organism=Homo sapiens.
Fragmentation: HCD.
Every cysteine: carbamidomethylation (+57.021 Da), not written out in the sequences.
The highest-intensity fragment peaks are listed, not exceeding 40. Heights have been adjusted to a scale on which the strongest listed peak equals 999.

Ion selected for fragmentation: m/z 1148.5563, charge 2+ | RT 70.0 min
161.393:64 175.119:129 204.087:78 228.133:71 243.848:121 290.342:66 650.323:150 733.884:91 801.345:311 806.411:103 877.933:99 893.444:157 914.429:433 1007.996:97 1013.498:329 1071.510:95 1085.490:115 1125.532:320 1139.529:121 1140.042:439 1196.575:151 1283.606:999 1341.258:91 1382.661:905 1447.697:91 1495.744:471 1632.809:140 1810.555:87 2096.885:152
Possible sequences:
  TYGDLNHLVSATMSGVTTCLR (confidence 99%)
Modifications: only the fixed ones; Elemental formula: C96H158N28O33S2; Precursor error: -0.3 ppm; Bonds covered: 10 of 20; Measured neutral mass: 2295.098 Da; Order not fixed by the main ion series: T1-N6, T12-M13, G15-V16, T17-L20
Interpreted peaks:
161.393 64 unassigned
175.119 129 y1
204.087 78 unassigned
228.133 71 int(LN)
243.848 121 unassigned
290.342 66 unassigned
650.323 150 y5
733.884 91 unassigned
801.345 311 b7
806.411 103 y7
877.933 99 unassigned
893.444 157 y8
914.429 433 b8
1007.996 97 unassigned
1013.498 329 b9
1071.510 95 unassigned
1085.490 115 unassigned
1125.532 320 y10
1139.529 121 precursor-H2O++
1140.042 439 precursor-NH3++
1196.575 151 y11
1283.606 999 y12
1341.258 91 unassigned
1382.661 905 y13
1447.697 91 unassigned
1495.744 471 y14
1632.809 140 y15
1810.555 87 unassigned
2096.885 152 unassigned